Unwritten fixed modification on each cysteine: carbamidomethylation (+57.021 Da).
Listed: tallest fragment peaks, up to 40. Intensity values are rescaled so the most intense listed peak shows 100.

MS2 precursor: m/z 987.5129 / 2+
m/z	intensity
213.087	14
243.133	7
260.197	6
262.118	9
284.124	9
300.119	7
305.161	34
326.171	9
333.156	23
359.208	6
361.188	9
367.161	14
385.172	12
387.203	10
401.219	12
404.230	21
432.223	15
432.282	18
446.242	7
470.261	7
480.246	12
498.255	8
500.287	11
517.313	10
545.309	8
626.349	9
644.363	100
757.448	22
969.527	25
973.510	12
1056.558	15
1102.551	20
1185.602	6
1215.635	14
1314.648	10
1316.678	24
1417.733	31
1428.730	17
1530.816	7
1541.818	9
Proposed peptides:
- ELNSLTTLENQLEQVSR (highly likely)
Modified residues: none
Chemical formula: C82H140N24O32
Monoisotopic mass: 1973.0065 Da
Precursor error: +2.4 ppm
Explained intensity: 19%
Bond coverage: 7 of 16
Precursor neutral mass: 1973.011 Da
Marked peaks:
| m/z | ion |
|---|---|
| 243.133 | b2 |
| 973.510 | y8 |
| 1102.551 | y9 |
| 1215.635 | y10 |
| 1316.678 | y11 |
| 1417.733 | y12 |
| 1530.816 | y13 |
Another precursor seems to contribute: AGGFVLLEESPDIPDATLK, 2+, precursor 986.52. Ions: y2 260.197, b4 333.156, b5 432.223, y4 432.282, b6 545.309, y6 644.363, y7 757.448, y9 969.527, y10 1056.558, y11 1185.602, y12 1314.648

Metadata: Sample details: organism: Cuerna striata; material: spermatostyles (pooled from several males); extract: SDS-PAGE gel slice, in-gel tryptic digest; fraction: gel slice 2. Digestion of the proteins employed trypsin. Acquired on Orbitrap Fusion Lumos.